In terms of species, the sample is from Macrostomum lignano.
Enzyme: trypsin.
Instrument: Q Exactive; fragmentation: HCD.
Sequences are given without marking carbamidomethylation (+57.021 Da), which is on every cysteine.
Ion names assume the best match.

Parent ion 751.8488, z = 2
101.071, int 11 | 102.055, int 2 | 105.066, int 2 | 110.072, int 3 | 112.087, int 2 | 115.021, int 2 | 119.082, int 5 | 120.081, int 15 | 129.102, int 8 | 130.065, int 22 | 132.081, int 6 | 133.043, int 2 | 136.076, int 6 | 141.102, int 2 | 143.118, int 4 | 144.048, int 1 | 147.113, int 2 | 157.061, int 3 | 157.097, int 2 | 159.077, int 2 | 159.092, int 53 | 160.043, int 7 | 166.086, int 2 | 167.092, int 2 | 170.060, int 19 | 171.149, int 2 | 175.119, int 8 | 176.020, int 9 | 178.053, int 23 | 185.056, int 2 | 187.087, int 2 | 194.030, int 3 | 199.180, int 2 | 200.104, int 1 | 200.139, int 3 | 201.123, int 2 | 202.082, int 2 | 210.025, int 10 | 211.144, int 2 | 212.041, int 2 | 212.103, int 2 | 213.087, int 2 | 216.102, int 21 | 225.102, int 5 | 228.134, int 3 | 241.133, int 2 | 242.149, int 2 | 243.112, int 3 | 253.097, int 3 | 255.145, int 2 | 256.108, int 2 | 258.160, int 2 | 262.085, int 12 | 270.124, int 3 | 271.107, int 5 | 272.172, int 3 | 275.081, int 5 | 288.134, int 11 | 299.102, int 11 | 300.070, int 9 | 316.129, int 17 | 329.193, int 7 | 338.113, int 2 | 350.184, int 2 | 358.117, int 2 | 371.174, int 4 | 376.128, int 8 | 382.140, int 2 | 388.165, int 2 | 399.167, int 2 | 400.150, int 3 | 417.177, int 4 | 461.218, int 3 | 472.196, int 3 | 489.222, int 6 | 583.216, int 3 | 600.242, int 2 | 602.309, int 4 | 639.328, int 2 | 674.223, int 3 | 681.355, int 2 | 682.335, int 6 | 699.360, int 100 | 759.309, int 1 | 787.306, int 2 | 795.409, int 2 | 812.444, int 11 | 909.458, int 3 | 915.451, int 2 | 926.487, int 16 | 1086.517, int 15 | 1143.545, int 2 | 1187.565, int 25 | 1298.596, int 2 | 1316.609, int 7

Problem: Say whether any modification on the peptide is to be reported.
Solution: Nope.

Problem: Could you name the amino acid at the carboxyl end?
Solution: Arginine [R].

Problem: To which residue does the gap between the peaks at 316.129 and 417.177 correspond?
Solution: Gap of 101.048 observed, consistent with residue mass 101.048 for threonine (T).

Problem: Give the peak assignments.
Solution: 102.055 (imm(E)), 112.087 (imm(R-NH3)), 133.043 (imm(C(cam))), 159.092 (imm(W)), 175.119 (y1+), 200.139 (int NI-CO), 211.144 (int IP), 228.134 (int NI), 255.145 (y2-NH3+), 262.085 (int TC), 272.172 (y2+), 275.081 (int CN), 288.134 (a2+), 316.129 (b2+), 329.193 (y3+), 350.184 (y6++), 358.117 (int TCN-H2O), 371.174 (int PLC), 376.128 (int TCN), 388.165 (int CNI), 399.167 (b3-H2O+), 417.177 (b3+), 472.196 (y4-NH3+), 489.222 (y4+), 602.309 (y5+), 674.223 (b5-NH3+), 682.335 (y6-NH3+), 699.360 (y6+), 787.306 (b6-NH3+), 812.444 (y7+), 909.458 (y8-NH3+), 926.487 (y8+), 1086.517 (y9+), 1187.565 (y10+), 1298.596 (y11-H2O+), 1316.609 (y11+)

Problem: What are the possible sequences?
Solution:
* WETCNIPLCGPR (prob. 0.99)

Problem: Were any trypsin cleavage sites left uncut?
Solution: Missed cleavages: none.